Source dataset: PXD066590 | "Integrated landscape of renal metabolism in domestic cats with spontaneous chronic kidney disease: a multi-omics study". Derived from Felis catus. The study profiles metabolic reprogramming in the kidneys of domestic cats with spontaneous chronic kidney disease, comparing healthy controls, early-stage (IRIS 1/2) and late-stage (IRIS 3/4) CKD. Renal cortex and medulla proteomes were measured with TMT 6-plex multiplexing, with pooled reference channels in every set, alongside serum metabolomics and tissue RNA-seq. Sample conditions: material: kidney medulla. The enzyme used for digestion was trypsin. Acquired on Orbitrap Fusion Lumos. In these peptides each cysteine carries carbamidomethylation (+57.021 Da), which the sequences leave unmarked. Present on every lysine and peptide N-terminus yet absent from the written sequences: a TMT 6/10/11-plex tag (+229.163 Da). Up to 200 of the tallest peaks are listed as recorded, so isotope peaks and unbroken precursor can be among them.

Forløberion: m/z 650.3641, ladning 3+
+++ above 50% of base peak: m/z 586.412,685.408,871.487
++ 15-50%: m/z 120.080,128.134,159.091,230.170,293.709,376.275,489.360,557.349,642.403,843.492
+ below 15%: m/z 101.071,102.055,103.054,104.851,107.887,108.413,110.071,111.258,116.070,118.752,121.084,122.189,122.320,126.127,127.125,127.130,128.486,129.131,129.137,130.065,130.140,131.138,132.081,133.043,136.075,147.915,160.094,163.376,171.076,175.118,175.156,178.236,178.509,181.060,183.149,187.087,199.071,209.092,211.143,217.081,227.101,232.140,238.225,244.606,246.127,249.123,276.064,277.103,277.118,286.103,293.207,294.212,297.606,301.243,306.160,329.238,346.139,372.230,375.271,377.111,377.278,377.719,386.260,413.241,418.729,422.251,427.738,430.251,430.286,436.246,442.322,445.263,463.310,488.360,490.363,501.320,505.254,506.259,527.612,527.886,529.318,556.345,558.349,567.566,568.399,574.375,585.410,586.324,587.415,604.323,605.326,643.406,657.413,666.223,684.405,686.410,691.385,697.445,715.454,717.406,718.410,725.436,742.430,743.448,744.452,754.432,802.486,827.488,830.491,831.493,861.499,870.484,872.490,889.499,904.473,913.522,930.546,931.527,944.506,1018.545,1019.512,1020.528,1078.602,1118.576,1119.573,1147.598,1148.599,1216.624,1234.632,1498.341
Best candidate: VLDQWFESEPLK - firm, 99%
Modified residues: only the fixed ones
Chemical formula: C86[13C]8H143N17[15N]2O25
Order taken from the database: none
Annotation: 586.41 = y(3)+; 685.41 = b(4)+; 871.49 = b(5)+; 376.28 = y(1)+; 128.13 = reporter ion; 120.08 = imm(F); 557.35 = b(3)+; 159.09 = imm(W); 489.36 = y(2)+; 230.17 = tag ion; 293.71 = y(3)++; 843.49 = a(5)+; 802.49 = y(5)+; 126.13 = reporter ion; 686.41 = b(4)+ isotope; 587.42 = y(3)+ isotope; 931.53 = y(6)+; 183.15 = int(PL-CO); 277.12 = int(FE); 329.24 = b(1)+; 715.45 = y(4)+; 657.41 = a(4)+; 872.49 = b(5)+ isotope; 442.32 = b(2)+; 1147.60 = b(7)+; 199.07 = int(ES-H2O); 129.13 = reporter ion; 697.45 = y(4)-H2O+; 558.35 = b(3)+ isotope; 377.28 = y(1)+ isotope; 102.06 = imm(E); 249.12 = int(FE-CO); 301.24 = a(1)+; 131.14 = reporter ion; 913.52 = y(6)-H2O+; 294.21 = y(3)++ isotope; 211.14 = int(PL); 127.13 = reporter ion; 1216.62 = b(8)-H2O+; 127.13 = reporter ion; 490.36 = y(2)+ isotope; 217.08 = int(ES); 1148.60 = b(7)+ isotope; 1078.60 = y(7)+; 1234.63 = b(8)+; 160.09 = imm(W) isotope; 568.40 = y(3)-H2O+; 227.10 = int(EP); 130.14 = reporter ion; 209.09 = int(EP-H2O); 101.07 = imm(Q); 129.14 = reporter ion; 121.08 = imm(F) isotope